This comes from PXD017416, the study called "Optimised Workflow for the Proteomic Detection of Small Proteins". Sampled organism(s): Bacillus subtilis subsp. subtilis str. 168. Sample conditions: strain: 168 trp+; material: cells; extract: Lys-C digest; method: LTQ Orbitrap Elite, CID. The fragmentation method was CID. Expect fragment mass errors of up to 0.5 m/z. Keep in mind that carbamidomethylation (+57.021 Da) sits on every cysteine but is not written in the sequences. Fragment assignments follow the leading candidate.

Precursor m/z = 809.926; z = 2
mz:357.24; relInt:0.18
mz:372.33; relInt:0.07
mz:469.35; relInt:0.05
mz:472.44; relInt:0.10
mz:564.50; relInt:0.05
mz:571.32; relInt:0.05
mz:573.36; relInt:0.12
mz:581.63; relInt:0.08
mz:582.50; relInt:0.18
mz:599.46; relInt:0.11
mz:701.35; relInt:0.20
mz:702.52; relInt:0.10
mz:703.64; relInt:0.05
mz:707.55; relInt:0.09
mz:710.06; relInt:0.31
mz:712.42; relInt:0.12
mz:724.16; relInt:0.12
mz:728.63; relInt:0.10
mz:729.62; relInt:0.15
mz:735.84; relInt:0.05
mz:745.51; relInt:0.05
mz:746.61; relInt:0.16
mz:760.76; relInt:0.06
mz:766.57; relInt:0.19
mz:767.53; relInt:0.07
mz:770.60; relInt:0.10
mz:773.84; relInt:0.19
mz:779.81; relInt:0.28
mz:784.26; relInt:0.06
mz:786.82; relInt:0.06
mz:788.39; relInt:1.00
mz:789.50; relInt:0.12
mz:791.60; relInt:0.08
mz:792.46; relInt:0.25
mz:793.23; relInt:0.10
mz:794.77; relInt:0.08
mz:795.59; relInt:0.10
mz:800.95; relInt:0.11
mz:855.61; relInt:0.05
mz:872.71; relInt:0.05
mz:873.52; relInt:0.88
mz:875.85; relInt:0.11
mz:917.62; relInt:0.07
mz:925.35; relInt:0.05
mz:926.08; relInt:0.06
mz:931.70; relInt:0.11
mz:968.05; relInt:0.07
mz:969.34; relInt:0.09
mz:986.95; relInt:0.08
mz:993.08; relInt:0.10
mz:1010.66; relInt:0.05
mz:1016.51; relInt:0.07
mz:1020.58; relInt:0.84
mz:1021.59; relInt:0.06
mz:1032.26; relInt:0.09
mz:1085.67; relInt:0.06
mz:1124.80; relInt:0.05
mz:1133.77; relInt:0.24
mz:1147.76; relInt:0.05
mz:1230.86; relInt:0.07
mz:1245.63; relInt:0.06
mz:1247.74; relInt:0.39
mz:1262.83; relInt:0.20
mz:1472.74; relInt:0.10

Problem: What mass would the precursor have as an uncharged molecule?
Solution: Computed: 1617.837 Da. Method: (m/z − 1.00728) × 2.

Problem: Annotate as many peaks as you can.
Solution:
357.24,y3
472.44,y4
573.36,y5
873.52,y8
1020.58,y9
1133.77,y10
1247.74,y11
710.06,y12(2+)
766.57,y13(2+)
372.33,b3
599.46,b5
746.61,b6
917.62,b8
1147.76,b10
1262.83,b11
1472.74,b13
855.61,y8-H2O
469.35,b4-NH3
581.63,b5-H2O
582.50,b5-NH3
728.63,b6-H2O
729.62,b6-NH3
1245.63,b11-NH3
571.32,a5
800.95,prec-H2O(2+)
1021.59,y9 isotope

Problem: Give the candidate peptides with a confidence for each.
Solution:
- SLK(carb)NLFGNETDPIK | fairly confident